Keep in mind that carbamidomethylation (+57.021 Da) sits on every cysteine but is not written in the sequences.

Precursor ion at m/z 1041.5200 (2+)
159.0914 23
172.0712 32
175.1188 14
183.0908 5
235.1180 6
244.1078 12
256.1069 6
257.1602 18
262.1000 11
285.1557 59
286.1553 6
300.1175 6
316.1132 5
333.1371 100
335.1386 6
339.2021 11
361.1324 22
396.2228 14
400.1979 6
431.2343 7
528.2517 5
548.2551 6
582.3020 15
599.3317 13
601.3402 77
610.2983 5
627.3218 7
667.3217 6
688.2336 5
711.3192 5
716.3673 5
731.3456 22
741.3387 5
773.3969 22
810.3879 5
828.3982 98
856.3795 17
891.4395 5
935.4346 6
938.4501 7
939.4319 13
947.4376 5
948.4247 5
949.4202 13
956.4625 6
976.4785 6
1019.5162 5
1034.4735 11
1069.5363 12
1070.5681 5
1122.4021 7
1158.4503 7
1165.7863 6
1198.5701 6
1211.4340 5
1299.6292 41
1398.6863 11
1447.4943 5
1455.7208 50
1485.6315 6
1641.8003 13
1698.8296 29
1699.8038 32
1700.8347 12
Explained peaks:
  159.0914 immonium W
  172.0712 b2+
  235.1180 PH internal
  244.1078 GW internal
  257.1602 a3+
  285.1557 b3+
  339.2021 IQP internal
  400.1979 VGWG internal
  548.2551 PHGGAQ internal
  599.3317 a6+
  610.2983 b6-NH3+
  627.3218 b6+
  667.3217 b7-NH3+
  731.3456 y7+
  773.3969 b15++
  828.3982 y8+
  939.4319 y9-NH3+
  956.4625 y9+
  1069.5363 y10+
  1198.5701 y11+
  1299.6292 y12+
  1398.6863 y13+
  1455.7208 y14+
  1641.8003 y15+
  1698.8296 y16+
Peptide call: GNIVGWGVTEIQPHGGAQYV
Reliability: 0.99
Modified residues: none | Molecular formula: C94H140N26O28 | Calculated monoisotopic mass: 2081.0330 Da | Share of listed intensity explained: 52% | Source protein: Pentraxin-related protein PTX3 (PTX3, P26022) | Taxon: Homo sapiens | Neutral mass: 2081.025 Da | Order not fixed by the main ion series: G1-N2, H14-G15, G16-V20

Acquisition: Organism(s): Homo sapiens. Fragmentation was carried out by HCD.